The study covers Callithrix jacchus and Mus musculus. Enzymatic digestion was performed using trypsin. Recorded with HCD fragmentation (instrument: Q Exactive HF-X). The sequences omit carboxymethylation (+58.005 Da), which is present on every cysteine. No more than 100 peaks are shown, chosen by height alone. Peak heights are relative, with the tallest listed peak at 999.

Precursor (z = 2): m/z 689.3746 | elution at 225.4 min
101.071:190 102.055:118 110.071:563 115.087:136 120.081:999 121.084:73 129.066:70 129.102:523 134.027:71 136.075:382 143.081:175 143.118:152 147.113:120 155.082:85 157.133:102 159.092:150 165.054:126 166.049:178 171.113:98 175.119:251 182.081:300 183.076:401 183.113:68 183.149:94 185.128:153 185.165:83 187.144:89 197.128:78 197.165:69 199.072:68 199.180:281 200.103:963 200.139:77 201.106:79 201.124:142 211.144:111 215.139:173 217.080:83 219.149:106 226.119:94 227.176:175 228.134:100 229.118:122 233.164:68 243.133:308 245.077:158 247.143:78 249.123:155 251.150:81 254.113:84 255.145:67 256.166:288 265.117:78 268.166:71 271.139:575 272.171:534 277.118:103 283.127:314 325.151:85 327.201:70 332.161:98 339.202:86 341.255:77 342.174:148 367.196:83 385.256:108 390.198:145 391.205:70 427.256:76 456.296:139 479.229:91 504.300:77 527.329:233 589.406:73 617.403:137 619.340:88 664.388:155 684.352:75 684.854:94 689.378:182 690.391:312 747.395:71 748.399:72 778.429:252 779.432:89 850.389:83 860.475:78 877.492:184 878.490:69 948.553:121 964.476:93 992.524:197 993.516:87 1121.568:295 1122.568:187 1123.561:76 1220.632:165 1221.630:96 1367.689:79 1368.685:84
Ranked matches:
1. KVLYLPSFFTY | 80%
Neutral mass: 1376.735 Da
Assigned peaks: 120.081 imm F, 136.075 imm Y, 283.127 y2, 182.081 y1, 689.378 precursor++, 617.403 b5, 948.553 b8, 211.144 b2-NH3, 265.117 y2-H2O, 341.255 b3, 589.406 a5, 121.084 imm F 13C